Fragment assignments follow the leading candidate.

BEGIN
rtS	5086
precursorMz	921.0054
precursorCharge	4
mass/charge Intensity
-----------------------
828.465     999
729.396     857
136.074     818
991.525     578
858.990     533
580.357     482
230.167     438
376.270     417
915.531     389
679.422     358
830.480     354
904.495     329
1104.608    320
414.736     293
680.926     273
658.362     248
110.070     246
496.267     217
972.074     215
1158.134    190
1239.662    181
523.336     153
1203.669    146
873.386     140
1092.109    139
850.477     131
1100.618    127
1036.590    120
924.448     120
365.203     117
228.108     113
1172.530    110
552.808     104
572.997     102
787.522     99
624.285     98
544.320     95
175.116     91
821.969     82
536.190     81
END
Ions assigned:
y1+ +K[+229.1629] 376.270
y5+ 787.522
y8++ +K[+229.1629]SE 680.926
y11++ +PSD 830.480
y12++ +G 858.990
y12+++ 572.997
y13++ +L 915.531
y14++ +L 972.074
y15++ +E 1036.590
y16++ +Q 1100.618
y17++ +D 1158.134
y18++ +Y 1239.662
b4+ 544.320
b6+ +GG 658.362
b7+ +A 729.396
b8+ +V 828.465
b9+ +Y 991.525
b10+ +L 1104.608
b11+ +V 1203.669
y11-NH3++ 821.969
y12-NH3++ 850.477
y16-NH3++ 1092.109
int YDQE 536.190
imm Y 136.074
tag ion 230.167
Peptide: [+229.1629]-GSVAGGAVYLVYDQELLGPSDK[+229.1629]SEAALRK[+229.1629]
Est. probability: 0.99
Elemental formula: C156[13C]12H273N38[15N]3O50
Monoisotopic mass: 3680.0394 Da
Precursor error: -12.7 ppm
Intensity explained: 73%
Backbone bonds with an ion: 17 of 28
Protein: MICOS complex subunit MIC13 (Micos13, Q8R404)
Location: 15-43
Observed mass: 3679.992 Da
Order not shown by the fragments: G1-A4, P19-D21, K22-E24, A25-R28

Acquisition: Organism of origin: Mus musculus. Experimental condition: run type: fraction series; material: striatum; mixed conditions: vehicle + L-dopa and sitagliptin + L-dopa; fraction: fraction 09. The digestion used trypsin. MS instrument: Orbitrap Exploris 240 | fragmentation: HCD.